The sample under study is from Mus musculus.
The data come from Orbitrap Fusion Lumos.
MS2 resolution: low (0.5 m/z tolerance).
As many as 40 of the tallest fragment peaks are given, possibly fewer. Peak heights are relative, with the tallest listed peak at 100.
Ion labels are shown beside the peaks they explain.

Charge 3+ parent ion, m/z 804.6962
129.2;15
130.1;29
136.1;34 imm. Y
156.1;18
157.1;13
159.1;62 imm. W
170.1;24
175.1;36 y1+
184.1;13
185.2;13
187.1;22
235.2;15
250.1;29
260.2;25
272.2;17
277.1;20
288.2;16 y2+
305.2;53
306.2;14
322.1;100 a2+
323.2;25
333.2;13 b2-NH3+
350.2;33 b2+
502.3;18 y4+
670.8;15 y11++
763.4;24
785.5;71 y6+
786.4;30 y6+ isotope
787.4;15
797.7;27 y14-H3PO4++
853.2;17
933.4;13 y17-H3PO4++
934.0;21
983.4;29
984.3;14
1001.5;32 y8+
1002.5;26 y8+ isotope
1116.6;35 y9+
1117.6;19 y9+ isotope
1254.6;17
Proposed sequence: WYVGSQS(ph)PSSHDSEPWTILR, 70%; WYVGSQSPS(ph)SHDSEPWTILR, 20%; WYVGS(ph)QSPSSHDSEPWTILR, 5%; WYVGSQSPSS(ph)HDSEPWTILR, 5%
The site of the modification is ambiguous.
From protein: Calmodulin-regulated spectrin-associated protein 1 (Camsap1, A2AHC3) | Residues: 712-731 | Organism: Mus musculus | Precursor neutral mass: 2411.067 Da